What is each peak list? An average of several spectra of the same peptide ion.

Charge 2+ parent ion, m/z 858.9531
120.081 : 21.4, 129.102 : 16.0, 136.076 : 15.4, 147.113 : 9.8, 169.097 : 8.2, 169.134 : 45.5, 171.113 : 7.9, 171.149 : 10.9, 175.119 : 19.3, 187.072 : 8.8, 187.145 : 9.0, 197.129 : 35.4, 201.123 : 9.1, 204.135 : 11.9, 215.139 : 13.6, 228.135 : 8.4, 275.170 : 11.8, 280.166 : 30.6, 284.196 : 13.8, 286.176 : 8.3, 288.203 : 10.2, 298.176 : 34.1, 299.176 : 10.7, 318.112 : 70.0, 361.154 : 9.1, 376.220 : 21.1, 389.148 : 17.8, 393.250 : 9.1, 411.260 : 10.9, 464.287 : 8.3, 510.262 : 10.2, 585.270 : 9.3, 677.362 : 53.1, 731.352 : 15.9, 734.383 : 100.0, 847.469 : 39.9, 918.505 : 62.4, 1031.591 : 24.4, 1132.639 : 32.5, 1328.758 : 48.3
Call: ADMAPVTIALGPGFTAGK
Probability: 0.99
Other possibilities: none found
Chemical formula: C77H125N19O23S; Theoretical neutral mass: 1715.8916 Da; Bond coverage: 13 of 17; Residues whose order the peaks leave open: A1-D2, P5-V6, P12-F14
Peak assignments: 120.081 -> immonium F | 129.102 -> y1-H2O | 147.113 -> y1 | 169.097 -> int(AP) | 169.134 -> int(PV-CO) | 171.113 -> int(LG) | 187.072 -> b2 | 187.145 -> int(TI-CO) | 197.129 -> int(PV) | 201.123 -> int(VT) | 204.135 -> y2 | 215.139 -> int(TI) | 275.170 -> y3 | 280.166 -> int(PVT-H2O) | 286.176 -> int(TIA) | 298.176 -> int(PVT) | 299.176 -> int(PVT) isotope | 318.112 -> b3 | 361.154 -> a4 | 376.220 -> y4 | 389.148 -> b4 | 411.260 -> int(PVTI) | 585.270 -> b6 | 677.362 -> y7 | 734.383 -> y8 | 847.469 -> y9 | 918.505 -> y10 | 1031.591 -> y11 | 1132.639 -> y12 | 1328.758 -> y14

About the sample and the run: The origin of the sample is Escherichia coli. The experiment used HCD for fragmentation.